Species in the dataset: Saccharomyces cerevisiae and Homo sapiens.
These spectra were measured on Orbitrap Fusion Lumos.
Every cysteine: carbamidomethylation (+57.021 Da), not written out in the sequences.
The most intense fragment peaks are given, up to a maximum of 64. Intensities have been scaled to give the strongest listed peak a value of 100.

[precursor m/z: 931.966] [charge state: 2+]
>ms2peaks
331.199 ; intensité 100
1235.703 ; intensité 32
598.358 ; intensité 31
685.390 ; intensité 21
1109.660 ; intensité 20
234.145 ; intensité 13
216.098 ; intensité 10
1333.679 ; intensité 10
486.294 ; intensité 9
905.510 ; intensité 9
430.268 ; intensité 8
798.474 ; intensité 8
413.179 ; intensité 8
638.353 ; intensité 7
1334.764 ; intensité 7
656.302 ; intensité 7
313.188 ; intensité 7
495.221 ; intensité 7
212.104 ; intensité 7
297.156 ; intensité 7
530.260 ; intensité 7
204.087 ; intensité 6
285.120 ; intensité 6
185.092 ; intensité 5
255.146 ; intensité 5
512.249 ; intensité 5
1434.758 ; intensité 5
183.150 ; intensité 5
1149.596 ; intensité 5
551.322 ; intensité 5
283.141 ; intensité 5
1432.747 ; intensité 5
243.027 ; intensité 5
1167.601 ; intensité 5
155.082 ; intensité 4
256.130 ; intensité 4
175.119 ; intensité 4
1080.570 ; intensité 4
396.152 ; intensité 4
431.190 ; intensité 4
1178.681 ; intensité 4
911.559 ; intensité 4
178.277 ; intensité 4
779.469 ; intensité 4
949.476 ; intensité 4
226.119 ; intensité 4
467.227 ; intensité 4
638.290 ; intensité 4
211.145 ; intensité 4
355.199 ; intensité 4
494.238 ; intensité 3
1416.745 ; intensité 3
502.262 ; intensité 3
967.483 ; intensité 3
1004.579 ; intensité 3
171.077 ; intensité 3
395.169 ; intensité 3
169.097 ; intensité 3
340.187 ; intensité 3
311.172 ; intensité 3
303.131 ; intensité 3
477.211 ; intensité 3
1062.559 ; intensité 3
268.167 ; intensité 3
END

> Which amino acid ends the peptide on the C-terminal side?
Lysine, i.e. K.

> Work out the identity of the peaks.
[(234.145, "y2 +SK"), (331.199, "y3 +P"), (430.268, "y4 +V"), (598.358, "y6 +PA"), (685.390, "y7 +S"), (798.474, "y8 +L"), (911.559, "y9 +L"), (1109.660, "y11 +PT"), (1333.679, "y13 +GS[+79.9663]"), (1432.747, "y14 +V"), (216.098, "b3 +GGT"), (303.131, "b4 +S"), (431.190, "b5 +Q"), (530.260, "b6 +V"), (313.188, "y3-H2O"), (1178.681, "y12-H3PO4"), (1235.703, "y13-H3PO4"), (1334.764, "y14-H3PO4"), (285.120, "b4-H2O"), (413.179, "b5-H2O"), (512.249, "b6-H2O"), (656.302, "b8-H3PO4"), (967.483, "b11-H3PO4"), (1080.570, "b12-H3PO4"), (1167.601, "b13-H3PO4"), (1434.758, "b16-H3PO4"), (502.262, "a6"), (169.097, "int(PA)"), (185.092, "int(SP)"), (256.130, "int(SPA)"), (268.167, "int(PAV)"), (355.199, "int(SPAV)")]

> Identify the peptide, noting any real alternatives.
GGTSQVGS[+79.9663]PTLLSPAVPSK (confidence 99%)